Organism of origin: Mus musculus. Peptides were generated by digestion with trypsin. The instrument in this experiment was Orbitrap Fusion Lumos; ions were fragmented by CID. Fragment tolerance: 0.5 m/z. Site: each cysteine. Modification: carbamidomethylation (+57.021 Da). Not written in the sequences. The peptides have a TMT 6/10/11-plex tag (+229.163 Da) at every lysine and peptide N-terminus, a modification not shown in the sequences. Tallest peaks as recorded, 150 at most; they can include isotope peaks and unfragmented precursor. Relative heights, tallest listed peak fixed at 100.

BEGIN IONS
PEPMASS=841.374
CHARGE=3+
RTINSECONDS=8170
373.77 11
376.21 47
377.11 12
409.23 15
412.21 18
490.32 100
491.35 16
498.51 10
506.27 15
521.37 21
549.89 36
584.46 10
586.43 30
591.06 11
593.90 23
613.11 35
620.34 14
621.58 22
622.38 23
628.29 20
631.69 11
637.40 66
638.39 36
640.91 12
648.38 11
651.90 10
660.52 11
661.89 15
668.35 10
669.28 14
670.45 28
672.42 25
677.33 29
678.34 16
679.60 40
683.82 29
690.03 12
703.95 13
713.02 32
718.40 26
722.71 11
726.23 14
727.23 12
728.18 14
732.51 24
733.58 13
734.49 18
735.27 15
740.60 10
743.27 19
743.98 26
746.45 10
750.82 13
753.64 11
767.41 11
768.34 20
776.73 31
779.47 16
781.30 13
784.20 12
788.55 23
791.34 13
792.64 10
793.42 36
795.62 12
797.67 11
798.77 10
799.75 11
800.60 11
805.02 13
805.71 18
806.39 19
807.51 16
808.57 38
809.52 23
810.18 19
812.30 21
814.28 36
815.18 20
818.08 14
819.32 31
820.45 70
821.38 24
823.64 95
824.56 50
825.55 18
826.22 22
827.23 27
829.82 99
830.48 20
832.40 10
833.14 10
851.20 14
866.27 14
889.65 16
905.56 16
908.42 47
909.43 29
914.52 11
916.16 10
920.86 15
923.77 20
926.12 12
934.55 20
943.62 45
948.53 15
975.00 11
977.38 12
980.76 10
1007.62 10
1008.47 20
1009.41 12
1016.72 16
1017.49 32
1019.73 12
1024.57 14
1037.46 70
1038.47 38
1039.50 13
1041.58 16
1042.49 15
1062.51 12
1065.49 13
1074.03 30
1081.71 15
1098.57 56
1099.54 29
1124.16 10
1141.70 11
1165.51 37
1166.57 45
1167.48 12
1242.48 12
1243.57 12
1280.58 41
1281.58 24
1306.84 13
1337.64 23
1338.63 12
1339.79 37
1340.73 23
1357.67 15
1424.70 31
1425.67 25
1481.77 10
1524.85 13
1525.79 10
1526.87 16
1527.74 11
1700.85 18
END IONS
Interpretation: FEGNCAEQDGSGW(+31.99)WM(+15.99)NK (90%)
PTMs: dioxidation on W13 and oxidation on M15
Intensity explained: 37%
Cleavages seen: 13 of 16
Source protein: Fibrinogen gamma chain (Fgg, Q8VCM7)
Taxon: Mus musculus
Measured neutral mass: 2521.100 Da
Order taken from the database: F1-E2, G3-N4, C5-A6
Peak identities: y1 (376.21) | y1 13C (377.11) | y2 (490.32) | y2 13C (491.35) | b2 (506.27) | y6^2 (549.89) | y3-NH3 (620.34) | y3 (637.40) | y3 13C (638.39) | b9^2 (640.91) | b10^2 (669.28) | b4 (677.33) | b4 13C (678.34) | y9^2 (679.60) | b11^2 (713.02) | y10^2 (743.27) | y4-NH3 (806.39) | y4 (823.64) | y4 13C (824.56) | b6 (908.42) | b6 13C (909.43) | b14^2 (943.62) | b7 (1037.46) | b7 13C (1038.47) | y5 (1041.58) | y6 (1098.57) | y6 13C (1099.54) | b8 (1165.51) | y8 (1242.48) | b9 (1280.58) | b9 13C (1281.58) | b10 (1337.64) | b10 13C (1338.63) | y9 (1357.67) | b11 (1424.70) | b11 13C (1425.67)